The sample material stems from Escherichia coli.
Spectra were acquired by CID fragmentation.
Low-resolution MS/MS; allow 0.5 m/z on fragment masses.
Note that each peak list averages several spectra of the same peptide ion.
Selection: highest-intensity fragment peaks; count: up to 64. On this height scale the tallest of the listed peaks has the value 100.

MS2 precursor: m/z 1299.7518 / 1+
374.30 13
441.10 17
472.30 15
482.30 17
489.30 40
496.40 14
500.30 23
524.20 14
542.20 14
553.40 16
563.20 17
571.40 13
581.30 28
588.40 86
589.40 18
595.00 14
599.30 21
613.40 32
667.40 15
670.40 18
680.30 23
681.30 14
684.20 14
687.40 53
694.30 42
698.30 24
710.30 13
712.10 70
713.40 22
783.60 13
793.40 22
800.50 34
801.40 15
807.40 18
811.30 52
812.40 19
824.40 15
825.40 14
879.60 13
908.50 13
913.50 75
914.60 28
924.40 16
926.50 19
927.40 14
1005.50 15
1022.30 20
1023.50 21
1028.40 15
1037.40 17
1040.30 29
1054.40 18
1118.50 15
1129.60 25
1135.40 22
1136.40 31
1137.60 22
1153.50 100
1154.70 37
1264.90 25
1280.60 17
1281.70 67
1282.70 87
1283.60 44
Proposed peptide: GITDILVVDNLK, confident, 99%
Modified residues: none
Elemental formula: C58H102N14O19
Calculated mass: 1298.7446 Da
Protein: ADP-L-glycero-D-manno-heptose-6-epimerase (hldD, P67910)
Taxon: Escherichia coli
Order not fixed by the main ion series: G1-I2, T3-D4, N10-L11
Peak identities:
374.30 → y3
489.30 → y4
500.30 → b5
588.40 → y5
589.40 → y5 M+1
613.40 → b6
687.40 → y6
694.30 → b7-H2O
793.40 → b8-H2O
800.50 → y7
801.40 → y7 M+1
811.30 → b8
812.40 → b8 M+1
908.50 → b9-H2O
913.50 → y8
914.60 → y8 M+1
926.50 → b9
927.40 → b9 M+1
1129.60 → y10
1153.50 → b11
1154.70 → b11 M+1
1281.70 → p-H2O
1282.70 → p-NH3